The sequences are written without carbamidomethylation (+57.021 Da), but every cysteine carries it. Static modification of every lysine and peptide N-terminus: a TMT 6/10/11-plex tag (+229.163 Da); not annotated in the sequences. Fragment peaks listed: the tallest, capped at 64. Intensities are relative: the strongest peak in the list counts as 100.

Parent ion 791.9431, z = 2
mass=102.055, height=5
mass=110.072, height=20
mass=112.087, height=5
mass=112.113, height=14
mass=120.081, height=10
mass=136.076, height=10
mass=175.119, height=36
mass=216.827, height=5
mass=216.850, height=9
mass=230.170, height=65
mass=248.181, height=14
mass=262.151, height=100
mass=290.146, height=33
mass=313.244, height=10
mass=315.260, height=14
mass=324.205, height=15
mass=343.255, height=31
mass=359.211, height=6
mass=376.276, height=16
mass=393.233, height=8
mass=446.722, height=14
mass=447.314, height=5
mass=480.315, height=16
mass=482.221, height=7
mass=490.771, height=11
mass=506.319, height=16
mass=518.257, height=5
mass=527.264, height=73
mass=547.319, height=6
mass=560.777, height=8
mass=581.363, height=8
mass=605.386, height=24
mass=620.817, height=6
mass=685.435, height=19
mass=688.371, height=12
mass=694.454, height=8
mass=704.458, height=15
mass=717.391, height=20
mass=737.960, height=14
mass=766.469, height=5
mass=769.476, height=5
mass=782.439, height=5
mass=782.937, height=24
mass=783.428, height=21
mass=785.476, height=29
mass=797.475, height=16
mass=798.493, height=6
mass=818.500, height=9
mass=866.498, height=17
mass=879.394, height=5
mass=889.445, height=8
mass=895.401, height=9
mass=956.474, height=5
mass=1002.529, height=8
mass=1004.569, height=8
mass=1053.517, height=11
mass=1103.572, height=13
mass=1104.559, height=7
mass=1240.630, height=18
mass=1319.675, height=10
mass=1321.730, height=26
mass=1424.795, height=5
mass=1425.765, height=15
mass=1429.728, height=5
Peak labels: 175.119 y(1) +R | 262.151 y(2) +S | 717.391 y(6) | 889.445 y(8) +GD | 1002.529 y(9) +L | 1103.572 y(10) +T | 1240.630 y(11) +H | 620.817 y(11) 2+ | 343.255 b(1) +L | 480.315 b(2) +H | 581.363 b(3) +T | 694.454 b(4) +L | 866.498 b(6) +GD | 490.771 b(7) 2+ +N | 547.319 b(8) 2+ +L | 1321.730 b(10) +LD | 315.260 a(1) | 782.937 p-H2O 2+ | 783.428 p-NH3 2+ | 110.072 H immonium | 112.087 R-NH3 immonium | 230.170 tag ion
Leading candidate: LHTLGDNLLDSR (prob. 0.99)
Chemical formula: C65[13C]4H116N19[15N]O22
Explained intensity: 48%
Bond coverage: 9 of 11
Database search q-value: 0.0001
Observed mass: 1581.872 Da
Order taken from the database: G5-D6, L9-D10

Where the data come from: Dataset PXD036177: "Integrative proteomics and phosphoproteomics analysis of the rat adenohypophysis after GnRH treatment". The sample derives from Rattus norvegicus. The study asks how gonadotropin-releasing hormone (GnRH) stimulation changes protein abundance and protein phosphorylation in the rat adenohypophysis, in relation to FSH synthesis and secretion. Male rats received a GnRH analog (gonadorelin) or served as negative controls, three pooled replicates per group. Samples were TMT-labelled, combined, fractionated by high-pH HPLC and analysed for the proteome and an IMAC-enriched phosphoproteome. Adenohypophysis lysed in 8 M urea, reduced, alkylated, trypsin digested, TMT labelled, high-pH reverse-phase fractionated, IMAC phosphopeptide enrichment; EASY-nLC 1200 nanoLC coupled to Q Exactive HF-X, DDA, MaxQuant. Conditions of this sample: material: adenohypophysis; multiplexed conditions: negative control and GnRH (gonadorelin) treated. Proteolytic enzyme: trypsin. Fragmentation was done with HCD.